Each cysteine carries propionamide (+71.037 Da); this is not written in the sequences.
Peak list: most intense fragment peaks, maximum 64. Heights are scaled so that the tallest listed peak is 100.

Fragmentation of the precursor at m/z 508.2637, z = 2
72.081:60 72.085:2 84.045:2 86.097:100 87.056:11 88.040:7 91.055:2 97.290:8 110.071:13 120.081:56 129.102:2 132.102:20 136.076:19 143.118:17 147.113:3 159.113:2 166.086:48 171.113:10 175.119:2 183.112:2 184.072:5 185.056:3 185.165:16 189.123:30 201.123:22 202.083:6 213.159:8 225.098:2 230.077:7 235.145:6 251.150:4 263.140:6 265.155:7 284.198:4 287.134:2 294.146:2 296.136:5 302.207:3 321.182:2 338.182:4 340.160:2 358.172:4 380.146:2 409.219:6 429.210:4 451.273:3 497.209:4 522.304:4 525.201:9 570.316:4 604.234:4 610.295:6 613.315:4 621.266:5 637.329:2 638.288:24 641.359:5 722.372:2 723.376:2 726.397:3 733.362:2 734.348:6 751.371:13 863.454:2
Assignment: NDASHLLVF (high)
Mods: none
Elemental formula: C46H70N12O14
Calculated monoisotopic mass: 1014.5134 Da
Intensity explained: 67%
Bond coverage: 5 of 8
Protein match: Integrin beta-3 (ITGB3, P05106)
Position in protein: 266-274
Precursor neutral mass: 1014.513 Da
Residues whose order the peaks leave open: N1-D2, A3-H5
Annotation:
72.081 60 imm(V)
72.085 2 unassigned
84.045 2 unassigned
86.097 100 imm(L/I)
87.056 11 a1+
88.040 7 imm(D)
91.055 2 unassigned
97.290 8 unassigned
110.071 13 imm(H)
120.081 56 imm(F)
129.102 2 unassigned
132.102 20 unassigned
136.076 19 unassigned
143.118 17 unassigned
147.113 3 unassigned
159.113 2 unassigned
166.086 48 y1+
171.113 10 unassigned
175.119 2 unassigned
183.112 2 unassigned
184.072 5 unassigned
185.056 3 unassigned
185.165 16 LV-CO internal
189.123 30 unassigned
201.123 22 unassigned
202.083 6 a2+
213.159 8 LV internal
225.098 2 SH internal
230.077 7 b2+
235.145 6 unassigned
251.150 4 HL internal
263.140 6 unassigned
265.155 7 y2+
284.198 4 unassigned
287.134 2 unassigned
294.146 2 unassigned
296.136 5 ASH internal
302.207 3 unassigned
321.182 2 unassigned
338.182 4 SHL internal
340.160 2 unassigned
358.172 4 unassigned
380.146 2 unassigned
409.219 6 ASHL internal
429.210 4 unassigned
451.273 3 unassigned
497.209 4 a5+
522.304 4 unassigned
525.201 9 b5+
570.316 4 unassigned
604.234 4 unassigned
610.295 6 a6+
613.315 4 unassigned
621.266 5 b6-NH3+
637.329 2 unassigned
638.288 24 b6+
641.359 5 unassigned
722.372 2 unassigned
723.376 2 a7+
726.397 3 unassigned
733.362 2 b7-H2O+
734.348 6 b7-NH3+
751.371 13 b7+
863.454 2 unassigned

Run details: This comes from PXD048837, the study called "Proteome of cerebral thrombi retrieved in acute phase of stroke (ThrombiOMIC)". The sample was taken from Homo sapiens. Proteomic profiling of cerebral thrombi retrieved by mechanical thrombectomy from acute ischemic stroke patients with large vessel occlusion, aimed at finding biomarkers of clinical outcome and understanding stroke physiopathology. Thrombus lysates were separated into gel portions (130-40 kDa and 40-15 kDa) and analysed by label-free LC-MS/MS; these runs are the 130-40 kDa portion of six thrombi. For digestion, trypsin was used. Fragment spectra were generated by HCD and measured on Q Exactive.